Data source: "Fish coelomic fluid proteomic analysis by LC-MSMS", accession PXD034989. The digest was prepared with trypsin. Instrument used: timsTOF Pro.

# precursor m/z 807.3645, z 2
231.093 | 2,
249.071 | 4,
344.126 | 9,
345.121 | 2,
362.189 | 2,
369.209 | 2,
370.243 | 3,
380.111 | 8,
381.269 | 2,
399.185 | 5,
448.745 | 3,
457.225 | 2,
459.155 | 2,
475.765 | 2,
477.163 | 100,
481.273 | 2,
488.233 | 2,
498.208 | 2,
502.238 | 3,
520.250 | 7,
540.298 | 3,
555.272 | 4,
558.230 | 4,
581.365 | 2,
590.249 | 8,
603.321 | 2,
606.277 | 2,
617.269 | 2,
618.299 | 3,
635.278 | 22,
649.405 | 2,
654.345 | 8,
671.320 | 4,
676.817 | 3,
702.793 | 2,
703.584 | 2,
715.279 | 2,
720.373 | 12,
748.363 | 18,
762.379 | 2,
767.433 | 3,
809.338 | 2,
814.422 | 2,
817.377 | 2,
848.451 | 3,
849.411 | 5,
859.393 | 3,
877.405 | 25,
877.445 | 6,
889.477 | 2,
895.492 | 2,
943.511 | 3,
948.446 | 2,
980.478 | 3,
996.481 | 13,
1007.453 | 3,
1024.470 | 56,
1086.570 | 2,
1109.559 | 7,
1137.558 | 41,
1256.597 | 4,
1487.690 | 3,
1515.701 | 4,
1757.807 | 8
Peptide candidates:
1. [Gln->pyro-Glu]-QHLGTDLEFLPMDD - very strong
Calculated monoisotopic mass: 1612.7079 Da
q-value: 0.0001
Order not shown by the fragments: Q1-T5
Annotated peaks: y4 = 477.163 | b9 = 1024.470 | b10 = 1137.558 | b8 = 877.405 | b6 = 635.278 | b7 = 748.363 | a9 = 996.481 | internal PMD = 344.126 | y5 = 590.249 | y3 = 380.111 | b5 = 520.250 | a10 = 1109.559 | a8 = 849.411 | y2 = 249.071 | b9-17 = 1007.453 | b8-18 = 859.393 | b5-18 = 502.238 | y4-18 = 459.155 | b6-18 = 617.269